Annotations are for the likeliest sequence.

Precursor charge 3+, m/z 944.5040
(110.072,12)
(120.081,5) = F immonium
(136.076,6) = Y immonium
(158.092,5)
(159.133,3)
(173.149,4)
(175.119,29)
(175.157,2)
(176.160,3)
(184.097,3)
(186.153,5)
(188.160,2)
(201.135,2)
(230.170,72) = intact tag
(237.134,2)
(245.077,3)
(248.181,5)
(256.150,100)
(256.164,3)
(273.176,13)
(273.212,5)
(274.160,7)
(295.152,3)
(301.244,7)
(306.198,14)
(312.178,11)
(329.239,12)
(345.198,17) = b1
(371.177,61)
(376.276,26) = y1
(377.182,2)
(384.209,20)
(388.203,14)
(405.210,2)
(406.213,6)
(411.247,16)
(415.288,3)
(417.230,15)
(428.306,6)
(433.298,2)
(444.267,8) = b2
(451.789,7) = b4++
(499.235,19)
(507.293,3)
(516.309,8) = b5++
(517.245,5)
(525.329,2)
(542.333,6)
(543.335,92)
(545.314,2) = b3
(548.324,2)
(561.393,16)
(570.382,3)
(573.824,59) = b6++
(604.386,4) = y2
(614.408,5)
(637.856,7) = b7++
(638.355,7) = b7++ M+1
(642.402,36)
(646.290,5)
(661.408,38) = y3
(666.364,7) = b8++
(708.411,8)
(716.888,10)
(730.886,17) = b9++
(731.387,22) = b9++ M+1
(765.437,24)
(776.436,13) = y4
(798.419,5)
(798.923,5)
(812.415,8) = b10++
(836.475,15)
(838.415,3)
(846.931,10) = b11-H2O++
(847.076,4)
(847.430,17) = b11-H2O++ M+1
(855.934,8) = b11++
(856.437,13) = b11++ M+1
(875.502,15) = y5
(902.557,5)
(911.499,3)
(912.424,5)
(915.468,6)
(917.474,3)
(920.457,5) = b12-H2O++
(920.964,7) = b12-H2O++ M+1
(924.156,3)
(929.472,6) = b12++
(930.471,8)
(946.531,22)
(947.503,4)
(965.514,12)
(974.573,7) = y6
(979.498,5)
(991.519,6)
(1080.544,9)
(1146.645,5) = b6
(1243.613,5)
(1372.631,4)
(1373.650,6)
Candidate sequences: {"[TMT6plex]-DVTK[TMT6plex]EDQGEYSFVVDGK[Succinyl]K[TMT6plex]": 0.90}
Calculated monoisotopic mass: 2830.4845 Da
Precursor mass error: +2.0 ppm
Intensity explained: 36%
Bonds covered: 17 of 17
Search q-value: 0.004
Source protein: Titin (Ttn, A2ASS6)
Protein positions: 2333-2350
Protein's organism: Mus musculus
Neutral mass: 2830.490 Da
Residues whose order the peaks leave open: none

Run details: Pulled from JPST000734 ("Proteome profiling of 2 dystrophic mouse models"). The sample was sourced from Mus musculus. Conditions of this sample: strain: C57BL/6 background; material: tibialis anterior muscle; health: mixed: healthy and Duchenne muscular dystrophy models; multiplexed genotypes: wild type, mdx, mdx52 (3 mice each); fraction: IEF fraction 17. The protease here was trypsin. Instrument used: Q Exactive. Fragmentation used: HCD.